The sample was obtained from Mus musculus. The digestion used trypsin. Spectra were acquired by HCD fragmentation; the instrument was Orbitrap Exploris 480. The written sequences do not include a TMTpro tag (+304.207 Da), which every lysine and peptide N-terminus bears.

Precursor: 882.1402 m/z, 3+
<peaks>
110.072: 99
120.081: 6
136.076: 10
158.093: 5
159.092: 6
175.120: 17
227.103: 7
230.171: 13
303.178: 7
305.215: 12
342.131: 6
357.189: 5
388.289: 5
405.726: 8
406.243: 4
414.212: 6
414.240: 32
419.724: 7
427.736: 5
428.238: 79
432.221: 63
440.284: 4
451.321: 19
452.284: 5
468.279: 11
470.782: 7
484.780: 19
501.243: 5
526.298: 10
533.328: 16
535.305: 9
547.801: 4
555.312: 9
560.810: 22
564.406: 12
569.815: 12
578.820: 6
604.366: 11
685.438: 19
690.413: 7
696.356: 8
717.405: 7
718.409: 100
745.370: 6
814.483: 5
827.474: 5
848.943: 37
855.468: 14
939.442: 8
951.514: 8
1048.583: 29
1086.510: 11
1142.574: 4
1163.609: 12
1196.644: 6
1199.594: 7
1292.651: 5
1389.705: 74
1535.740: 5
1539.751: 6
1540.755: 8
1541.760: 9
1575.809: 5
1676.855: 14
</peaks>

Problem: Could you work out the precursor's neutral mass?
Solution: Mass (neutral) 2643.399 Da, computed as (m/z − 1.00728) × 3.

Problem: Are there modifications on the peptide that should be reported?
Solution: None to report.

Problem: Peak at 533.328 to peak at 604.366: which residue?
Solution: The two peaks differ by 71.038; this matches alanine (A), residue mass 71.037.

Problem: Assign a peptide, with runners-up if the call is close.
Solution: LDANHITSVPEDSFEGLVQLR
Probability: 0.99

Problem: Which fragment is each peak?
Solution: b4 at 718.409 | H immonium at 110.072 | b5 2+ at 428.238 | y12 at 1389.705 | y9 at 1048.583 | b6 2+ at 484.780 | y6 at 685.438 | y1 at 175.120 | b2 at 533.328 | b5 at 855.468 | y15 at 1676.855 | y10 at 1163.609 | cleaved tag at 305.215 | b8-H2O 2+ at 569.815 | b3 at 604.366 | b7-H2O 2+ at 526.298 | b7 2+ at 535.305 | a4 at 690.413 | b5-NH3 2+ at 419.724 | int PE at 227.103 | F immonium at 120.081 | b8 2+ at 578.820 | int PED at 342.131 | y14 at 1575.809 | y7 at 814.483 | y1-NH3 at 158.093 | y11 at 1292.651 | a5 at 827.474
Probable co-eluting peptide: FEDENFILK (2+, m/z 882.00): y1 at 451.321 | y2 at 564.406 | b3 at 696.356 | b5 at 939.442 | b6 at 1086.510 | b7 at 1199.594